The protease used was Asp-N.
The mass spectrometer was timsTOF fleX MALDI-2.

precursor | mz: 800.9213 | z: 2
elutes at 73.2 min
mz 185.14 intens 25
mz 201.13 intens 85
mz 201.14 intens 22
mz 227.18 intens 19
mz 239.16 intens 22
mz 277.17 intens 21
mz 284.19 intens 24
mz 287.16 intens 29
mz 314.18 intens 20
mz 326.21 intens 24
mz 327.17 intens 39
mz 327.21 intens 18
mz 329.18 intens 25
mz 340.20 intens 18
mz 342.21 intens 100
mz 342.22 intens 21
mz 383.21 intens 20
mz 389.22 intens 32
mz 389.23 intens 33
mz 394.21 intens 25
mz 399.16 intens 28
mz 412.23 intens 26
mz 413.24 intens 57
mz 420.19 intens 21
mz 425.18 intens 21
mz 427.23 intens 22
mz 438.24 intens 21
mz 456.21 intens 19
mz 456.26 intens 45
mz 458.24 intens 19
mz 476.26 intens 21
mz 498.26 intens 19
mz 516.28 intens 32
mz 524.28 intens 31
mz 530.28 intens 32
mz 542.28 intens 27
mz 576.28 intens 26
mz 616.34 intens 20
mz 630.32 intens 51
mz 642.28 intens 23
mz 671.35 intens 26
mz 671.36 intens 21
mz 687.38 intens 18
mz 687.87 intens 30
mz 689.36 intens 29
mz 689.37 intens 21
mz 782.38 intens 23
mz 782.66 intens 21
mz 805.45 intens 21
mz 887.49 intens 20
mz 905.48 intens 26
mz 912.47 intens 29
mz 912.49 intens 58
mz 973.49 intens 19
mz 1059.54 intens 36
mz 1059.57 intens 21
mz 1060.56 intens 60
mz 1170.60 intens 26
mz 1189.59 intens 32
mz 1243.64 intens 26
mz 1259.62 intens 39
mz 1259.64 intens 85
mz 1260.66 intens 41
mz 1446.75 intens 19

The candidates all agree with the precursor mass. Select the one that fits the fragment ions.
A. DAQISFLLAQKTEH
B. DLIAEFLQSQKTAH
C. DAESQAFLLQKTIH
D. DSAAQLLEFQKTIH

B, peptide DLIAEFLQSQKTAH.

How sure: secure
What each peak is:
* 342.21 = b3
* 389.22 = internal FLQ
* 413.24 = b4
* 438.24 = y4-18
* 456.26 = y4
* 524.28 = b5-18
* 530.28 = y9^2
* 542.28 = b5
* 630.32 = y11^2
* 671.35 = y6
* 687.87 = b12^2
* 689.36 = b6
* 782.38 = y7-17
* 912.49 = y8
* 1059.57 = y9
* 1170.60 = y10-18
* 1259.64 = y11